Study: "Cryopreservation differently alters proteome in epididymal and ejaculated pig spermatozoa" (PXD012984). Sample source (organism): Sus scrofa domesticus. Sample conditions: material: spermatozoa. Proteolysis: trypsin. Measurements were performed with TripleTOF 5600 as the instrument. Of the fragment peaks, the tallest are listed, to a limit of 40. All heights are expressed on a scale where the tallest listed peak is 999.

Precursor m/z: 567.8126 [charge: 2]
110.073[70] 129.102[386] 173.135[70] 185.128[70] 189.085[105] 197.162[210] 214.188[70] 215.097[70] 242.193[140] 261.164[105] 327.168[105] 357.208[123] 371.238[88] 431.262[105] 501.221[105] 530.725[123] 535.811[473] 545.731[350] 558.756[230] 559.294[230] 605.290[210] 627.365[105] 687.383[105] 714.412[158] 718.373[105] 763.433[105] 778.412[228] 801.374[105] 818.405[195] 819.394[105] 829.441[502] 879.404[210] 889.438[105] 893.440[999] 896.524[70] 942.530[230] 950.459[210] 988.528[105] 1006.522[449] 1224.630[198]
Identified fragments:
- 431.262: y4+
- 778.412: y7+ +SLM[Oxidation]
- 893.440: y8+ +D
- 1006.522: y9+ +I
- 357.208: b3+ +KID
- 818.405: b7+
- 889.438: b8+ +A
- 129.102: y1-H2O+
- 714.412: y7-CH4SO+
- 829.441: y8-CH4SO+
- 942.530: y9-CH4SO+
- 801.374: b7-NH3+
- 214.188: a2+
- 535.811: prec-CH4SO++
- 559.294: prec-NH3++
Likeliest peptide: KIDSLM[Oxidation]NAVK
Conf.: high, 99%
Alternatives: none in contention
Modifications: oxidation on M6
Error: -0.7 ppm
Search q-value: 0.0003
Protein: Outer dense fiber protein 2 (ODF2, A0A8D1AI12)
Protein positions: 79-88
Species: Sus scrofa